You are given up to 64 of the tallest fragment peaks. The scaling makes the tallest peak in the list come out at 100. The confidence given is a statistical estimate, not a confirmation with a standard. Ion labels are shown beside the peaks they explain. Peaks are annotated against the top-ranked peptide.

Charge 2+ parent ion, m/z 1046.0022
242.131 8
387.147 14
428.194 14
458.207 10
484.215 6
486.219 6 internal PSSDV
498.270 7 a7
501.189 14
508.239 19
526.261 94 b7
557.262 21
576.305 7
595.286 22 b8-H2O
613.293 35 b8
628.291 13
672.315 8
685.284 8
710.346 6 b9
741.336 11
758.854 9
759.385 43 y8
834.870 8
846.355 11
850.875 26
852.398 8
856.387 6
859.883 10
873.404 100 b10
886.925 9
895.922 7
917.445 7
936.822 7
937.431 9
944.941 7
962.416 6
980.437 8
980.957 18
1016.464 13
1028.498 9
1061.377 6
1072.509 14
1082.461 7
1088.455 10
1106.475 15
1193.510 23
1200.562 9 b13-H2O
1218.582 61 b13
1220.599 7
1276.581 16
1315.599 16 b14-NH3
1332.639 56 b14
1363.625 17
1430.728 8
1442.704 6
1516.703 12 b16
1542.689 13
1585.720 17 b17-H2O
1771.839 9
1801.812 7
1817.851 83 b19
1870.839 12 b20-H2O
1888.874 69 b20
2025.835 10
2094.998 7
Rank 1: GGPGSAVSPYPTFNPSSDVAAL, 90%
Monoisotopic mass: 2089.9956 Da
Matched intensity: 56%
Backbone bonds with an ion: 9 of 21
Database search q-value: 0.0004
Protein: Annexin A1 (ANXA1, P04083)
Residues: 30-51
Protein's organism: Homo sapiens
Observed mass: 2089.990 Da
Specificity: one end was not made by the enzyme

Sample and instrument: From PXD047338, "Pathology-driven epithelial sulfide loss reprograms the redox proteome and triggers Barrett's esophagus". The sample was taken from Homo sapiens. Conditions of this sample: material: esophageal biopsy. Cleaved with trypsin. Instrument | timsTOF Pro 2.